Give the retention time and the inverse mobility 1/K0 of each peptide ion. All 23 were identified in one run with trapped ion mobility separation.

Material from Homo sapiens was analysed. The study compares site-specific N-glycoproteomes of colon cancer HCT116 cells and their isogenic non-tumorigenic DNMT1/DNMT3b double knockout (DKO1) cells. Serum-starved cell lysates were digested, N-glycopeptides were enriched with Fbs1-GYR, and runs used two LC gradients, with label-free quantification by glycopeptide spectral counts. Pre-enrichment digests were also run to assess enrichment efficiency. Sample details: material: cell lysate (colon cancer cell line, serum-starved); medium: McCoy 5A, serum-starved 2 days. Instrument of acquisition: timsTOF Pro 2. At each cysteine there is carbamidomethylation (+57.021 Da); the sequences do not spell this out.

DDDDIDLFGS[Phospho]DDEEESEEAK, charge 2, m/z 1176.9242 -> 1/K0 1.223, RT 39.8 min
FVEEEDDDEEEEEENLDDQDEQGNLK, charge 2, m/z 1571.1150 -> 1/K0 1.367, RT 27.3 min
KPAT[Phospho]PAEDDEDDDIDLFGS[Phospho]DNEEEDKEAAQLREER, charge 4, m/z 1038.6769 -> 1/K0 1.078, RT 33.6 min
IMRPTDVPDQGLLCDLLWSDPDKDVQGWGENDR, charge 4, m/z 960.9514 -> 1/K0 0.906, RT 48.7 min
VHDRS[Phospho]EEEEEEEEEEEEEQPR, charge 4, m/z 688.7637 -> 1/K0 0.873, RT 14.1 min
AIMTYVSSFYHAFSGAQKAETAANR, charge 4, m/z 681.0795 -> 1/K0 0.895, RT 40.7 min
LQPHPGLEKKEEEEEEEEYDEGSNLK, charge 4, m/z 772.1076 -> 1/K0 0.862, RT 19.8 min
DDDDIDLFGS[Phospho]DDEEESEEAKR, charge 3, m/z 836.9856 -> 1/K0 0.980, RT 34.4 min
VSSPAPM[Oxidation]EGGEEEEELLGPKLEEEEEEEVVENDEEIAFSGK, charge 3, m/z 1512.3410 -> 1/K0 1.268, RT 46.5 min
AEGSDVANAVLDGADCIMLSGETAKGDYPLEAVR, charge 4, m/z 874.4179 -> 1/K0 1.071, RT 48.6 min
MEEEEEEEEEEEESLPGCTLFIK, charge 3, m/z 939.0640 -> 1/K0 1.148, RT 40.0 min
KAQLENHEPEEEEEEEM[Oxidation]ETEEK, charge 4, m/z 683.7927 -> 1/K0 0.851, RT 13.2 min
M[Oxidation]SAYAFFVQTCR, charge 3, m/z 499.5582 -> 1/K0 0.809, RT 33.3 min
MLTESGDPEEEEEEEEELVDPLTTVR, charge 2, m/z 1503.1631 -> 1/K0 1.391, RT 44.5 min
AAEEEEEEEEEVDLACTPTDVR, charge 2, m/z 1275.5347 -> 1/K0 1.260, RT 30.0 min
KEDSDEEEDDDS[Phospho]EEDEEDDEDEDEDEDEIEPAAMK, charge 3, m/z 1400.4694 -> 1/K0 1.114, RT 28.5 min
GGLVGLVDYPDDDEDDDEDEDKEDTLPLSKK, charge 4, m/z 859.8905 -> 1/K0 1.017, RT 36.6 min
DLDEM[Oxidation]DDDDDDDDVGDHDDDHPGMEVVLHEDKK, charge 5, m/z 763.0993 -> 1/K0 0.960, RT 24.3 min
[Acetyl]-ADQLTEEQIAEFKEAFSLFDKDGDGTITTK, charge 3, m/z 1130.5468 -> 1/K0 1.166, RT 50.5 min
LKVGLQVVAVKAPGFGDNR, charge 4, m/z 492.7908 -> 1/K0 0.837, RT 32.1 min
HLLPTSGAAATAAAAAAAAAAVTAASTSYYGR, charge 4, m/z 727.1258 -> 1/K0 1.060, RT 49.4 min
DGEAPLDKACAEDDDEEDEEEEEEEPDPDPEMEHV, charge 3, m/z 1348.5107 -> 1/K0 1.123, RT 31.6 min
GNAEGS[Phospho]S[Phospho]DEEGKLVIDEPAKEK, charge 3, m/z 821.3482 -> 1/K0 0.867, RT 22.9 min